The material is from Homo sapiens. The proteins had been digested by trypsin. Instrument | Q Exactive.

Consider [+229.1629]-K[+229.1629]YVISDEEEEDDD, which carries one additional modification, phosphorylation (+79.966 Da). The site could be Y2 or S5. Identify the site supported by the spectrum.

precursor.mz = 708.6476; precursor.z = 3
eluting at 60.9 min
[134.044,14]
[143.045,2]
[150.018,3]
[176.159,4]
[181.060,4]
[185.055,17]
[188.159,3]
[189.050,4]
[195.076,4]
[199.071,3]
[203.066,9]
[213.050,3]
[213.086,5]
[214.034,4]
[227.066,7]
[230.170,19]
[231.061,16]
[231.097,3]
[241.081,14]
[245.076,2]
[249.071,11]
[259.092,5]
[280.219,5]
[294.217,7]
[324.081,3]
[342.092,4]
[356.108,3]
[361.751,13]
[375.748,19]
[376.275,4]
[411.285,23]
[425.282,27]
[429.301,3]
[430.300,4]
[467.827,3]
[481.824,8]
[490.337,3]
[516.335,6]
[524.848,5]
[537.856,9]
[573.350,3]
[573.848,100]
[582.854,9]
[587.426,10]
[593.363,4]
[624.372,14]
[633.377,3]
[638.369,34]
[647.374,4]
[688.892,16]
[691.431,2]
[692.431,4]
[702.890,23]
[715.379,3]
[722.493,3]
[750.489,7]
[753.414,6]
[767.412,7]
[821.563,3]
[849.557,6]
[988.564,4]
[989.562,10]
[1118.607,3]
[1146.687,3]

The evidence from b2^2 at 375.748, b3^2 at 425.282 and b4^2 at 481.824 fits S5 and not Y2. Localized to S5: [+229.1629]-K[+229.1629]YVIS[+79.9663]DEEEEDDD.

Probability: 0.99
Assigned peaks:
- 134.044: y1
- 249.071: y2
- 587.426: b1
- 294.217: b1^2
- 750.489: b2
- 375.748: b2^2
- 849.557: b3
- 425.282: b3^2
- 481.824: b4^2
- 231.061: y2-H2O
- 516.335: b5-H3PO4^2
- 1146.687: b6-H3PO4
- 573.848: b6-H3PO4^2
- 638.369: b7-H3PO4^2
- 702.890: b8-H3PO4^2
- 767.412: b9-H3PO4^2
- 722.493: a2
- 821.563: a3
- 227.066: int DE-H2O
- 231.097: int EE-CO
- 241.081: int EE-H2O
- 245.076: int DE
- 259.092: int EE
- 230.170: tag ion